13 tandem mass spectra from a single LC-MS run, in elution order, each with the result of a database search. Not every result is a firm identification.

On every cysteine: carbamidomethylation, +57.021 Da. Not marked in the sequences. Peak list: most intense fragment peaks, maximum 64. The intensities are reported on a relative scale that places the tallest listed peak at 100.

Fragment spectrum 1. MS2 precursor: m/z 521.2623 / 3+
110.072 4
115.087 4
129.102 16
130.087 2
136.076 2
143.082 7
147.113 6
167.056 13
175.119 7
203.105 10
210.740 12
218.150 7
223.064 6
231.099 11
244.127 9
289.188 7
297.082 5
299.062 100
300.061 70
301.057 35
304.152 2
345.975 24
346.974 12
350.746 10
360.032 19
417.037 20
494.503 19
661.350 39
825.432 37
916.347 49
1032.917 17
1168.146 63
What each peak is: 147.113 = y1, 218.150 = y2, 289.188 = y3, 661.350 = y7, 143.082 = b2, 244.127 = b3, 129.102 = y1-H2O, 130.087 = y1-NH3, 115.087 = a2
Match: AATEAAEKEAAETAAK, probability 90%
Mods: none | Error: +1.2 ppm | Protein: Methionine synthase reductase (CHLRE_16g683550v5, A0A2K3CUX5) | Location: 946-961

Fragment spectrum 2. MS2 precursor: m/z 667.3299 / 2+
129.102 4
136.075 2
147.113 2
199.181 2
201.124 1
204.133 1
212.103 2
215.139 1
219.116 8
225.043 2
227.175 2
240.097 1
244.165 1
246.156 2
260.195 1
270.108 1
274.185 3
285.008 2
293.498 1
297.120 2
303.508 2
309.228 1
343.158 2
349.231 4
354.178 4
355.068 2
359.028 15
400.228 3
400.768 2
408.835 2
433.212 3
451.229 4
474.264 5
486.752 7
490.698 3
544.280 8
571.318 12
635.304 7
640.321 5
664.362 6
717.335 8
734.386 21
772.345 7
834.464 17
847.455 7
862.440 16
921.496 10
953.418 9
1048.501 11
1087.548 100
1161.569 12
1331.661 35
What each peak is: nothing assigned
Match: not identified

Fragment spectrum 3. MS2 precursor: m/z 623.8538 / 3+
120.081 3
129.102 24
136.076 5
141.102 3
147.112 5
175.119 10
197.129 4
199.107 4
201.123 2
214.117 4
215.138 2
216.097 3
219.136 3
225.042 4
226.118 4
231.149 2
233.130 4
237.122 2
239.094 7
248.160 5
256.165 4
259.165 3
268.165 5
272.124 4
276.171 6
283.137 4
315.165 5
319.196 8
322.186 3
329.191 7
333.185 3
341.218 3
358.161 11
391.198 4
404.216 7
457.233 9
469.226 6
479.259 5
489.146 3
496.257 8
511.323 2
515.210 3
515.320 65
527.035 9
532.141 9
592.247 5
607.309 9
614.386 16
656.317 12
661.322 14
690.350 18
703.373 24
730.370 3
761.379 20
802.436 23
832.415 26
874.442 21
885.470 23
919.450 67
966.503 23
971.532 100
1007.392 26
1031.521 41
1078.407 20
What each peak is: nothing assigned
Match: none found

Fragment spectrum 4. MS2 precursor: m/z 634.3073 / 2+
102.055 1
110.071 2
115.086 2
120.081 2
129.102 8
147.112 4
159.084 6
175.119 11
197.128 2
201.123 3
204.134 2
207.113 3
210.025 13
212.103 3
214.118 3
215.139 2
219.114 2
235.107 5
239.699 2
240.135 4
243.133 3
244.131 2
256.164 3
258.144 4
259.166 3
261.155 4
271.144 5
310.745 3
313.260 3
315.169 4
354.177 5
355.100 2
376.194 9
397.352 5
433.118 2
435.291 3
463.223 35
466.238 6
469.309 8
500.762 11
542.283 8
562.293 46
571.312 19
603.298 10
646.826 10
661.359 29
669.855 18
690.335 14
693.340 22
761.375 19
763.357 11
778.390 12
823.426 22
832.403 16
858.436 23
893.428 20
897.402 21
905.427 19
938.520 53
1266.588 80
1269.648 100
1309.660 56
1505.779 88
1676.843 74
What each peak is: nothing assigned
Match: unknown

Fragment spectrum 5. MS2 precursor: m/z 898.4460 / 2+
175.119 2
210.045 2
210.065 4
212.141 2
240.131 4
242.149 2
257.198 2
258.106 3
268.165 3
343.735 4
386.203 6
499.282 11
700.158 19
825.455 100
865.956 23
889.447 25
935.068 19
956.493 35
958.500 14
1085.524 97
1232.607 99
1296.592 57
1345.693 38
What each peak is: nothing assigned
Match: not identified

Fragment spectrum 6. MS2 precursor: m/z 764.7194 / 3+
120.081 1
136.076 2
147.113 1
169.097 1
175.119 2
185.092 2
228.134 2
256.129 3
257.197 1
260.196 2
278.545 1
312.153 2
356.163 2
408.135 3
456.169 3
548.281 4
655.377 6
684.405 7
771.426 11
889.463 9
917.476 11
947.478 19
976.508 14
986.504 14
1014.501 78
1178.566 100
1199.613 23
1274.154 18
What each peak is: nothing assigned
Match: unidentified

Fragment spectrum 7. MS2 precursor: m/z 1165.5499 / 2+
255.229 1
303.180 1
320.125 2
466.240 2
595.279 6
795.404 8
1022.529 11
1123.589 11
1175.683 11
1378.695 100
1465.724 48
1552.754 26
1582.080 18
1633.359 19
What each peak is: 303.180 = y2, 466.240 = y3, 595.279 = y4, 795.404 = y6, 1022.529 = y9, 1123.589 = y10, 1378.695 = y13, 1465.724 = y14, 1552.754 = y15, 320.125 = internal-FGD
Match: LFGDASDASSPASTGAVTVEYQR via the M+1 peak, probability 90%
Mods: none

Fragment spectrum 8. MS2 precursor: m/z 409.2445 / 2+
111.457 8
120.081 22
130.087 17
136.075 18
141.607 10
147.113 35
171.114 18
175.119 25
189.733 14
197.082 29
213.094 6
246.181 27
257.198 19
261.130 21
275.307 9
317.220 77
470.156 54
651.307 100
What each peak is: nothing assigned
Match: no confident match

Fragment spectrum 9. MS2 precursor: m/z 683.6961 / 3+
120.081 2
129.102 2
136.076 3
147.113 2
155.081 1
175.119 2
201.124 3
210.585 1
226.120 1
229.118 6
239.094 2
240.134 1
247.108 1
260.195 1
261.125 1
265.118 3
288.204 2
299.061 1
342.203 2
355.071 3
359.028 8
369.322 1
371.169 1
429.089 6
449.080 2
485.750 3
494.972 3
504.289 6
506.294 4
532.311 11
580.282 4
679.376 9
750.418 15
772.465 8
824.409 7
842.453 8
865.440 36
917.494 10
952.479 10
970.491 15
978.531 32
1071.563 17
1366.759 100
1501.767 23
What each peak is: nothing assigned
Match: unknown
Some peaks fit a peptide that may have been co-isolated: VEIKQQDEVIDAFGNTIK, charge 3, m/z 683.03; its peaks: 147.113 = y1, 229.118 = b2, 260.195 = y2, 342.203 = b3, 532.311 = y5, 679.376 = y6, 750.418 = y7, 865.440 = y8, 970.491 = b8, 978.531 = y9

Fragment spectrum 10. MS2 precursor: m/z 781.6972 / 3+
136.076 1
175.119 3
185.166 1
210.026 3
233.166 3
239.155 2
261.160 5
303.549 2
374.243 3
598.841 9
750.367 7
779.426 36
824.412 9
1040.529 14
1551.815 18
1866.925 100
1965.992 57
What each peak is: nothing assigned
Match: no confident match

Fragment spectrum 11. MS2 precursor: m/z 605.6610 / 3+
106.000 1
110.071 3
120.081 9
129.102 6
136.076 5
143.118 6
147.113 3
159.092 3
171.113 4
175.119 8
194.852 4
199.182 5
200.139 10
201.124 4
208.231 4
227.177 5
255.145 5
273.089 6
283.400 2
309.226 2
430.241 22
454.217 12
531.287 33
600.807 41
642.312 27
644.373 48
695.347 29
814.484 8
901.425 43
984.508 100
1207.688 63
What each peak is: nothing assigned
Match: none found

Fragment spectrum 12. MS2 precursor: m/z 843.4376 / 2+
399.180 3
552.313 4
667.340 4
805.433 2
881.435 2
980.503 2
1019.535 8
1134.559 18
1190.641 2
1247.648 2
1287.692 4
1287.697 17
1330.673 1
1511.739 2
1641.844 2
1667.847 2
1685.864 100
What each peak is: nothing assigned
Match: unidentified

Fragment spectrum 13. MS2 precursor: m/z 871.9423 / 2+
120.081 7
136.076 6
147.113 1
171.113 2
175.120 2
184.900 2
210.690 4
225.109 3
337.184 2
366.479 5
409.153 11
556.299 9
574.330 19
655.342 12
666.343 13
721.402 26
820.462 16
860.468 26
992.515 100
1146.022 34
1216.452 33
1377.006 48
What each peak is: nothing assigned
Match: no confident match

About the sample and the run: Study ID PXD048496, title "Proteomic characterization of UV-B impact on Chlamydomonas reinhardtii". The sample was sourced from Chlamydomonas reinhardtii. Recorded for this sample: material: cells, membrane-enriched pellet; treatment: UV-B; time: 16 h; medium: High Salt Medium. Proteolytic enzyme: trypsin. Instrument used: Q Exactive HF.